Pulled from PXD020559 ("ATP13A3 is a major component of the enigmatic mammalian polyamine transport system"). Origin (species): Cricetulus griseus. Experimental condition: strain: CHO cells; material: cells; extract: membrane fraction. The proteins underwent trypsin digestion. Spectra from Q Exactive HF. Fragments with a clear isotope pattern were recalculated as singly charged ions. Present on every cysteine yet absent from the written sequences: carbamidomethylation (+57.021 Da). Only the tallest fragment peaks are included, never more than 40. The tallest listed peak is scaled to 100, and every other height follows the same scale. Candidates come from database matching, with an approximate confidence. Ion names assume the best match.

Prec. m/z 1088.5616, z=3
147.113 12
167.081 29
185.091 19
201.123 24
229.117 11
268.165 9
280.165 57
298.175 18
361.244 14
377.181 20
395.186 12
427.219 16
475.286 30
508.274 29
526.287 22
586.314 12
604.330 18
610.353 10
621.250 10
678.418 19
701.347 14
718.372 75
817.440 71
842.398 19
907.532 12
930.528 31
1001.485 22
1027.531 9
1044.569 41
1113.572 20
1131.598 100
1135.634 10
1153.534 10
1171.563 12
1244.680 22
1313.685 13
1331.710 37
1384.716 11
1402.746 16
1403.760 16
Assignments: {"147.113": "y1", "167.081": "int PS-H2O", "185.091": "int PS", "201.123": "a2", "229.117": "b2", "268.165": "int PLG", "298.175": "a3", "361.244": "y3", "377.181": "int TGAF", "475.286": "y4", "508.274": "b5-H2O", "526.287": "b5", "586.314": "y5-H2O", "604.330": "y5", "701.347": "y6-NH3", "718.372": "y6", "817.440": "y7", "930.528": "y8", "1027.531": "y9-NH3", "1044.569": "y9", "1131.598": "y10", "1135.634": "b12", "1244.680": "y11", "1331.710": "y12", "1402.746": "y13", "1403.760": "y13 M+1"}
Candidates, best first:
1. EVPSLPLGLTGAFEDTSFASLSNLVNENTLK (99%)
Mods: none; Matched intensity: 75%; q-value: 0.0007; Protein's organism: Cricetulus griseus; Precursor neutral mass: 3262.663 Da